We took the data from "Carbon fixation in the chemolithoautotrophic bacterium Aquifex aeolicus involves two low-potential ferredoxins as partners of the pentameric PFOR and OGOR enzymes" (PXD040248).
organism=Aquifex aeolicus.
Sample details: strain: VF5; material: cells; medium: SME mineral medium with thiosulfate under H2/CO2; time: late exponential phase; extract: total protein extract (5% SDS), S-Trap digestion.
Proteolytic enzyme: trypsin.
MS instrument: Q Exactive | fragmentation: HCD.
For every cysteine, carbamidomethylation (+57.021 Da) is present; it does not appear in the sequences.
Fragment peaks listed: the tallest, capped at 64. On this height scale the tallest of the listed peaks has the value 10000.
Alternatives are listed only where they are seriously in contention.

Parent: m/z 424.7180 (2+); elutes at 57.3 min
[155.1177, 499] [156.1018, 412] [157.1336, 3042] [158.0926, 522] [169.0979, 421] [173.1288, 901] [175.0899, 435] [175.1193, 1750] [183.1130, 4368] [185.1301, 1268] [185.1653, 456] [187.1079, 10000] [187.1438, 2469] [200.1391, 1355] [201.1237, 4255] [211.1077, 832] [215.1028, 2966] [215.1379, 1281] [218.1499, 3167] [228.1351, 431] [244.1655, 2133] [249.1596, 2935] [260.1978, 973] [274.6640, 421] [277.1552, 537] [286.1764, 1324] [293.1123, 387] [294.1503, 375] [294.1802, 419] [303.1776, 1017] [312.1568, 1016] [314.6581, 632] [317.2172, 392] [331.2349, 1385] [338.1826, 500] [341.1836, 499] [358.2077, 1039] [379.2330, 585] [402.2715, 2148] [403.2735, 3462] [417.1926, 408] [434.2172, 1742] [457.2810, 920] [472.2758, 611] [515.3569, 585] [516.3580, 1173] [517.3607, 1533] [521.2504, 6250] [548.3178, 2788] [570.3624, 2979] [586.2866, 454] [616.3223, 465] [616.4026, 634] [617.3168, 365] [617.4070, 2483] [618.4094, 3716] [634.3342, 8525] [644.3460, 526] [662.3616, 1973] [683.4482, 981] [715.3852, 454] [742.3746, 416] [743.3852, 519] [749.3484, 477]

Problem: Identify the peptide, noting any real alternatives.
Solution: DVLSMGAR
Estimated probability: 99%

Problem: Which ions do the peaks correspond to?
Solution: y1 (175.1193), y3 (303.1776), y4 (434.2172), y5 (521.2504), y6 (634.3342), b2 (215.1028), y1-NH3 (158.0926), y4-NH3 (417.1926), y6-H2O (616.3223), y7-H2O (715.3852), a2 (187.1079)

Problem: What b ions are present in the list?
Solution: b2.

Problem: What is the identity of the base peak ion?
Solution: m/z 187.1079 is identified as a2, representing the first 2 residues (DV), charge 1+, minus CO.